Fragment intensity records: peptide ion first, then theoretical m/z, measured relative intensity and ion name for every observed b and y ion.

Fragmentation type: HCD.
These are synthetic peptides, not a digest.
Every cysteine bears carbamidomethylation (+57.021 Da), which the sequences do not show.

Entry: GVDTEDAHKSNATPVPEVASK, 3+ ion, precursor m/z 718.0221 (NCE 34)
147.113	3	y1
157.097	27	b2
234.145	13	y2
272.124	11	b3
305.182	15	y3
315.676	3	y6++
373.172	3	b4
404.250	12	y4
413.737	2	y8++
533.293	2	y5
630.346	100	y6
729.414	8	y7
732.894	3	y14++
761.860	3	b15++
825.926	3	y16++
826.467	60	y8
890.447	5	y17++
927.515	6	y9
940.971	6	y18++
953.432	3	b9
998.485	18	y19++
1112.595	2	y11
1199.627	7	y12
1326.592	3	b13
1327.722	3	y13

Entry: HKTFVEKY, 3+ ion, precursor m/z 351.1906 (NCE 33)
182.081	60	y1
257.642	5	b4++
266.161	79	b2
310.176	100	y2
367.209	25	b3
439.219	31	y3
514.277	16	b4
538.287	20	y4
613.346	9	b5
742.388	6	b6

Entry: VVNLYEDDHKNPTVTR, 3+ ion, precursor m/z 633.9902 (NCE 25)
199.144	24	b2
287.171	1	y5++
313.187	17	b3
408.240	1	y7++
426.271	6	b4
476.770	5	y8++
534.283	3	y9++
573.336	6	y5
591.797	4	y10++
656.318	12	y11++
664.318	2	b11++
687.378	5	y6
737.850	49	y12++
794.392	20	y13++
815.473	1	y7
851.413	100	y14++
900.947	10	y15++
952.532	2	y8

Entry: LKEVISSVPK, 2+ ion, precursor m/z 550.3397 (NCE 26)
147.113	2	y1
242.186	37	b2
244.166	35	y2
343.234	2	y3
371.229	15	b3
430.266	2	y4
470.297	9	b4
493.798	37	y9++
517.298	14	y5
583.381	6	b5
630.382	21	y6
670.413	2	b6
729.451	24	y7
757.445	2	b7
856.514	15	b8
858.493	100	y8
986.588	2	y9

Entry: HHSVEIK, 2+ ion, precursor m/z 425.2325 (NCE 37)
147.113	84	y1
260.197	48	y2
275.125	100	b2
295.638	5	b5++
356.703	9	y6++
362.157	16	b3
389.239	5	y3
461.226	12	b4
575.340	18	y5
590.268	30	b5
703.352	1	b6
712.399	11	y6

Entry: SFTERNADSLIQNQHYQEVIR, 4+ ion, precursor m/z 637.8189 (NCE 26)
175.119	4	y1
235.108	14	b2
387.271	2	y3
438.890	1	y10+++
461.207	2	b8++
472.751	4	y7++
476.585	5	y11+++
504.723	4	b9++
516.314	1	y4
561.265	2	b10++
593.802	15	y9++
621.299	1	b5
644.373	4	y5
657.831	27	y10++
695.359	4	y17+++
714.373	49	y11++
735.342	2	b6
738.373	11	y18+++
754.358	2	b19+++
770.915	10	y12++
772.056	100	y19+++
807.436	8	y6
814.431	16	y13++
821.079	2	y20+++
871.945	6	y14++
921.406	5	b8
944.495	5	y7
1008.438	10	b9
1121.522	10	b10
1186.596	1	y9
1187.575	1	b20++

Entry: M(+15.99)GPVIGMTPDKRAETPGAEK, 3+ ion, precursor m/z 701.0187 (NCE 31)
147.113	7	y1
205.064	7	b2
276.155	3	y2
302.117	4	b3
347.193	1	y3
401.185	15	b4
501.267	11	y5
514.269	9	b5
543.799	33	y10++
602.314	4	y6
649.839	9	y12++
650.331	7	b12++
700.362	9	y13++
765.883	8	y14++
794.393	100	y15++
802.394	1	y8
850.935	49	y16++
900.470	8	y17++
948.996	13	y18++
977.507	7	y19++
1086.590	3	y10
1201.617	2	y11
1298.670	4	y12
1299.655	3	b12

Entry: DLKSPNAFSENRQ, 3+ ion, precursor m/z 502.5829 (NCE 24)
147.076	4	y1
229.118	8	b2
303.178	2	y2
317.151	16	y5++
328.174	11	b6++
357.213	2	b3
363.693	22	b7++
390.685	20	y6++
417.220	16	y3
426.204	2	y7++
437.227	6	b8++
444.245	3	b4
480.743	6	b9++
531.752	1	y9++
541.298	2	b5
546.263	23	y4
575.268	1	y10++
633.295	100	y5
639.315	17	y11++
655.341	17	b6
680.336	3	b12++
726.378	47	b7
780.363	16	y6
851.401	3	y7
873.446	4	b8

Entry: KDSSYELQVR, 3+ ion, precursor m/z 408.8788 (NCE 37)
175.119	100	y1
244.129	36	b2
274.187	43	y2
331.161	14	b3
402.246	97	y3
418.193	16	b4
515.330	86	y4
581.257	10	b5
644.373	28	y5
710.299	10	b6

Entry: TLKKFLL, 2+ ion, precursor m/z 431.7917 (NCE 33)
132.102	35	y1
215.139	24	b2
245.186	37	y2
309.702	2	b5++
324.726	4	y5++
343.234	14	b3
366.244	10	b6++
381.268	27	y6++
392.254	3	y3
471.329	5	b4
520.349	32	y4
618.397	21	b5
648.444	100	y5
731.481	14	b6
761.528	6	y6

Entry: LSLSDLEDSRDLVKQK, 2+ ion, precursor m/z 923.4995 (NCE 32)
147.113	17	y1
201.123	40	b2
275.171	69	y2
314.207	5	b3
401.239	7	b4
403.266	73	y3
487.293	4	y8++
502.335	18	y4
516.266	20	b5
558.780	3	b10++
615.419	18	y5
616.294	10	b11++
629.350	3	b6
665.870	40	y11++
722.370	5	b13++
723.383	11	y12++
730.446	6	y6
758.393	7	b7
766.899	21	y13++
786.417	5	b14++
823.441	28	y14++
850.447	100	b15++
866.957	31	y15++
873.420	9	b8
886.547	3	y7
973.579	53	y8
1088.606	26	y9
1116.553	6	b10
1217.648	31	y10
1231.580	43	b11
1330.733	20	y11
1344.664	29	b12
1443.733	85	b13
1445.759	21	y12
1532.792	28	y13
1571.828	81	b14
1645.875	3	y14
1699.886	3	b15

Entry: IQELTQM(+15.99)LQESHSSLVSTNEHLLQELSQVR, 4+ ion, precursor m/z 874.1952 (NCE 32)
175.119	19	y1
242.150	100	b2
371.193	73	b3
402.246	5	y3
484.277	8	b4
489.278	16	y4
585.324	5	b5
602.362	14	y5
611.849	19	y10++
676.370	5	y11++
726.382	5	y19+++
731.405	22	y6
733.392	11	y12++
755.393	5	y20+++
783.915	8	y13++
798.407	11	y21+++
827.431	30	y14++
841.093	5	y22+++
841.411	27	b22+++
859.463	46	y7
876.966	11	y15++
878.788	16	y23+++
927.799	22	y24+++
933.508	11	y16++
964.475	8	b17++
964.806	27	b25+++
970.486	19	y25+++
972.547	65	y8
977.024	14	y17++
1004.168	46	y26+++
1020.540	46	y18++
1041.863	19	y27+++
1084.877	38	y28+++
1089.069	16	y19++
1101.561	5	b9
1132.585	27	y20++
1197.106	16	y21++
1222.690	19	y10
1261.136	14	y22++
1261.613	16	b22++
1317.678	11	y23++
1318.155	14	b23++
1351.733	5	y11
1391.195	5	y24++
1653.855	5	y14
1752.924	5	y15